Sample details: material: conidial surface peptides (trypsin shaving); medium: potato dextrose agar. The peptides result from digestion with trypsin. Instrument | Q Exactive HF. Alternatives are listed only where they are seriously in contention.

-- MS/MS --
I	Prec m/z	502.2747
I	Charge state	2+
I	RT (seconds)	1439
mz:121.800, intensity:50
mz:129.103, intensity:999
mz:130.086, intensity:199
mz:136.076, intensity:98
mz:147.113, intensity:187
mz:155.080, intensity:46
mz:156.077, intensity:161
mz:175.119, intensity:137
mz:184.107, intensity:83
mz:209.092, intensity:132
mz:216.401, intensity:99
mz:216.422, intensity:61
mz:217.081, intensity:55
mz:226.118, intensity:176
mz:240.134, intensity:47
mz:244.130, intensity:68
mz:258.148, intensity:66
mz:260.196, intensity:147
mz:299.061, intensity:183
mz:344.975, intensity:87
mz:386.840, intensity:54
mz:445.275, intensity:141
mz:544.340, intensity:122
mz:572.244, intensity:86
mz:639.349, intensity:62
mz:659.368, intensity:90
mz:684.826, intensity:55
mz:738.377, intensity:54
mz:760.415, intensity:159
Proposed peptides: {"DKTDVGGALK": "99%"}
PTMs: none; Monoisotopic mass: 1002.5346 Da; Explained intensity: 59%; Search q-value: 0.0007; Observed mass: 1002.535 Da; Peptide ends: one end was not made by the enzyme; Residues whose order the peaks leave open: D1-K2, G6-A8
Peaks accounted for:
129.103 y1-H2O
130.086 y1-NH3
147.113 y1
226.118 b2-H2O
244.130 b2
260.196 y2
445.275 y5
544.340 y6
659.368 y7
760.415 y8